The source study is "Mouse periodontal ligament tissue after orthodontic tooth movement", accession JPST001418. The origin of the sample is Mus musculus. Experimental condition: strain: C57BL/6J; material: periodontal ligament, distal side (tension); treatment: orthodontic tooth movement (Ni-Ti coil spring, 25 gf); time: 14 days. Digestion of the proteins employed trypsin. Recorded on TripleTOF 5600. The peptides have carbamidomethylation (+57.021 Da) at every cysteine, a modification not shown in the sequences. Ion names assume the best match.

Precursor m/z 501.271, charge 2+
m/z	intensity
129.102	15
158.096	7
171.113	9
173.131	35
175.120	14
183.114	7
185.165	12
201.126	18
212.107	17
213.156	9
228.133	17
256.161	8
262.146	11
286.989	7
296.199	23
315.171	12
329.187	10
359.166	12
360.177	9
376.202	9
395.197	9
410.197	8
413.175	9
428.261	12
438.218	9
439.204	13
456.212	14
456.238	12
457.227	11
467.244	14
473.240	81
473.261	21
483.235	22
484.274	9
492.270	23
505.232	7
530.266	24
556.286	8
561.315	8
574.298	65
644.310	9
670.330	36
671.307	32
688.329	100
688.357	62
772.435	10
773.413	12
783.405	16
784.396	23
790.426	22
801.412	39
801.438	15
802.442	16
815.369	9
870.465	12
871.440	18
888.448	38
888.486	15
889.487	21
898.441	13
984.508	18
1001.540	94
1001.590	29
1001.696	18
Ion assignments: 175.120 -> y1, 262.146 -> y2, 473.240 -> y4, 574.298 -> y5, 688.329 -> y6, 801.412 -> y7, 888.448 -> y8, 201.126 -> b2, 359.166 -> y3-NH3, 456.212 -> y4-NH3, 556.286 -> y5-H2O, 670.330 -> y6-H2O, 671.307 -> y6-NH3, 783.405 -> y7-H2O, 784.396 -> y7-NH3, 871.440 -> y8-NH3, 183.114 -> b2-H2O, 296.199 -> b3-H2O, 173.131 -> a2, 492.270 -> parent-H2O++, 228.133 -> internal IN
ID: LSINTPNSR
Estimated confidence: 99%
Close rivals: n/a
Calculated mass: 1000.5302 Da; Matched intensity: 48%; Backbone bonds with an ion: 7 of 8; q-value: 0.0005; From protein: Complement C3 (C3, P01027); Position in protein: 409-417; Organism: Mus musculus; Measured neutral mass: 1000.527 Da